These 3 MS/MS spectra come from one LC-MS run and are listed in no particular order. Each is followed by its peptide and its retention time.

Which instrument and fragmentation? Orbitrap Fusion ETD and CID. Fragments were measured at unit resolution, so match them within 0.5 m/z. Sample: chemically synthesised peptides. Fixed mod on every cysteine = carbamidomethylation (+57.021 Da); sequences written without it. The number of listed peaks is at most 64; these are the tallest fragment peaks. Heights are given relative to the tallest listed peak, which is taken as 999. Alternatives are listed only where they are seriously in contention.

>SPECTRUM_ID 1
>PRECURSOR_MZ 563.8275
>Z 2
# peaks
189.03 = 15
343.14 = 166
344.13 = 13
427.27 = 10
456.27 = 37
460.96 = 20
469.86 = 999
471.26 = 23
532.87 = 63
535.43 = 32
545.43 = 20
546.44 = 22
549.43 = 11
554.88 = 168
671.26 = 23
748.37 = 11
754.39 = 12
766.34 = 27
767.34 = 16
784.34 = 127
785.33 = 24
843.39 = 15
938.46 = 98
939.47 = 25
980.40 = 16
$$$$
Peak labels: 343.14 y3 | 456.27 y4 | 938.46 y9 | 469.86 y9 2+ | 189.03 b2 | 671.26 b7 | 784.34 b8 | 766.34 b8-H2O | 554.88 parent-H2O 2+ | 785.33 b8 13C | 939.47 y9 13C
Peptide: TSPSGQLIPVK - very strong, 99%
tR = 30.4 min

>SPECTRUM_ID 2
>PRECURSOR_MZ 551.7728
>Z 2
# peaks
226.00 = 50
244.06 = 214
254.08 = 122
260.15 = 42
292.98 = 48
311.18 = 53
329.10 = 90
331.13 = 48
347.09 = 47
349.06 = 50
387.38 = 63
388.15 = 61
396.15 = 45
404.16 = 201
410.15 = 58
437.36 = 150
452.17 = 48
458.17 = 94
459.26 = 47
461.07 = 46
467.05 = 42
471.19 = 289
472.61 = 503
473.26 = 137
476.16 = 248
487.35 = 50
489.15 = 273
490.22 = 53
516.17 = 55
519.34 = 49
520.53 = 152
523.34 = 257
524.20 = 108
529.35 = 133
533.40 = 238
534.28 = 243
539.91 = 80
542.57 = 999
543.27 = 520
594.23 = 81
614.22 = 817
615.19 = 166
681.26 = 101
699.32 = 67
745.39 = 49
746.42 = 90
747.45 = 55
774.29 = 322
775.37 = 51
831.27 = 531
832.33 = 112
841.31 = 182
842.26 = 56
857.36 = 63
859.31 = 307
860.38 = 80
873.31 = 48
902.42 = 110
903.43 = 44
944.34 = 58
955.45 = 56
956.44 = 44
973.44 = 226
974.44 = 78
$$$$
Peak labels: 404.16 y3 | 614.22 y5 | 774.29 y6 | 831.27 y7 | 944.34 y8 | 472.61 y8 2+ | 523.34 y9 2+ | 329.10 b4 | 489.15 b5 | 699.32 b7 | 859.31 b8 | 226.00 y2-H2O | 254.08 b3-H2O | 311.18 b4-H2O | 471.19 b5-H2O | 681.26 b7-H2O | 841.31 b8-H2O | 244.06 y2 or a3 | 542.57 parent-H2O 2+ | 490.22 b5 13C | 615.19 y5 13C | 775.37 y6 13C | 832.33 y7 13C | 842.26 b8-H2O 13C | 860.38 b8 13C
Peptide: GTLGCPLCPK - very strong, 99%
tR = 26.7 min

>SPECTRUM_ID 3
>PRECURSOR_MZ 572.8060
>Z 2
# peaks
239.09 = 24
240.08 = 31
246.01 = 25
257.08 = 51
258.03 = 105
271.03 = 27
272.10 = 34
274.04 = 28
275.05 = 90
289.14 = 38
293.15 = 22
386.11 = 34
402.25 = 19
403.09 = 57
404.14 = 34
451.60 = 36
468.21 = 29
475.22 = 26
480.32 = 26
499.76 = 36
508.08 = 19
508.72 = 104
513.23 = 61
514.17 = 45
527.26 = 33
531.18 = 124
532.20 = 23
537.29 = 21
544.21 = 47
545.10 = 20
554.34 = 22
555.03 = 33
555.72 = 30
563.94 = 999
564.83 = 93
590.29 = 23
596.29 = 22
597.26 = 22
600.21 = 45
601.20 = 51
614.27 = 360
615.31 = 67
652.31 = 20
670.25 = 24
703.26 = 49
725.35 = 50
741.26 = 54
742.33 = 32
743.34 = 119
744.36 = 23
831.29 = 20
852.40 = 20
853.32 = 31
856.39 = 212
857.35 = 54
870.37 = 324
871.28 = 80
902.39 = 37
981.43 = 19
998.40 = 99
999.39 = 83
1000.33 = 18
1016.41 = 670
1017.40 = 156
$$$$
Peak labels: 275.05 y2 | 404.14 y3 | 614.27 y5 | 743.34 y6 | 856.39 y7 | 1016.41 y8 | 508.72 y8 2+ | 289.14 b2 | 531.18 b4 | 741.26 b6 | 870.37 b7 | 998.40 b8 | 257.08 y2-H2O | 258.03 y2-NH3 | 386.11 y3-H2O | 596.29 y5-H2O | 725.35 y6-H2O | 271.03 b2-H2O | 272.10 b2-NH3 | 513.23 b4-H2O | 852.40 b7-H2O | 853.32 b7-NH3 | 981.43 b8-NH3 | 600.21 a5 | 563.94 parent-H2O 2+ | 532.20 b4 13C | 615.31 y5 13C | 742.33 b6 13C | 744.36 y6 13C | 857.35 y7 13C | 871.28 b7 13C | 1017.40 y8 13C
Peptide: KCLEPLEQK - very strong, 99%
tR = 18.4 min